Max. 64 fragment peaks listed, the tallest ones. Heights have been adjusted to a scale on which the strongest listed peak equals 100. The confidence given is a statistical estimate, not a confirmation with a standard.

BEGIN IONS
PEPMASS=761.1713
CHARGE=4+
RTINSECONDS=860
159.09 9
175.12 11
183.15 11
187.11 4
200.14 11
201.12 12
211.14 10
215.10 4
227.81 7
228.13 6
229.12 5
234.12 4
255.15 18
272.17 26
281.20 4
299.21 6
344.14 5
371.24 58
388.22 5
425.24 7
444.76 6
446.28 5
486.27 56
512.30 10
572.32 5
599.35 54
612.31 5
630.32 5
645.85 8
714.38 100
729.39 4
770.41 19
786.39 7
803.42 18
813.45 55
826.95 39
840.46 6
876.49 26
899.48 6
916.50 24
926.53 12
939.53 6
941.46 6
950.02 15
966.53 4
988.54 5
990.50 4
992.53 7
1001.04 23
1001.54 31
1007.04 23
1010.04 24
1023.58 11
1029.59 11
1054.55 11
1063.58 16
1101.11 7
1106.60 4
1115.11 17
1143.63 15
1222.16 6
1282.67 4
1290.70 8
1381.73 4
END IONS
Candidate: AKVFGNWILNFVLGRDTSPLVDLDVPR
How sure: 0.99
Mods: none
Formula: C141H221N37O38
Error: +2.1 ppm
Explained intensity: 90%
Backbone bonds with an ion: 20 of 26
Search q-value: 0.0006
Measured neutral mass: 3040.656 Da
Identified fragments: 714.38 is y(6), 371.24 is y(3), 486.27 is y(4), 813.45 is y(7), 599.35 is y(5), 826.95 is y(15)++, 1001.54 is b(18)-NH3++, 876.49 is y(16)++, 272.17 is y(2), 1010.04 is b(18)++, 916.50 is b(8), 1007.04 is y(18)++, 1001.04 is b(18)-H2O++, 770.41 is y(14)++, 803.42 is b(7), 255.15 is y(2)-NH3, 1115.11 is b(20)++, 1063.58 is y(19)++, 950.02 is y(17)++, 1143.63 is b(10), 201.12 is internal DL-CO, 926.53 is y(8), 200.14 is b(2), 175.12 is y(1), 183.15 is internal PL-CO, 1023.58 is y(9), 1029.59 is b(9), 512.30 is y(9)++, 211.14 is internal PL, 159.09 is imm(W), 645.85 is b(11)++, 1290.70 is b(11), 425.24 is internal PLVD, 786.39 is b(7)-NH3, 1222.16 is b(22)++, 899.48 is b(8)-NH3, 299.21 is b(3), 228.13 is internal LN, 572.32 is b(10)++, 229.12 is internal DL, 446.28 is b(4), 344.14 is internal DLD, 1106.60 is b(20)-NH3++, 215.10 is internal VD, 966.53 is b(17)++, 281.20 is b(3)-H2O, 187.11 is internal VD-CO

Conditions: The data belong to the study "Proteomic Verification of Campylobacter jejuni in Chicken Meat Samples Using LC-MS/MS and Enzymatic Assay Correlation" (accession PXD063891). Digest: trypsin. Instrument = Orbitrap Exploris 240.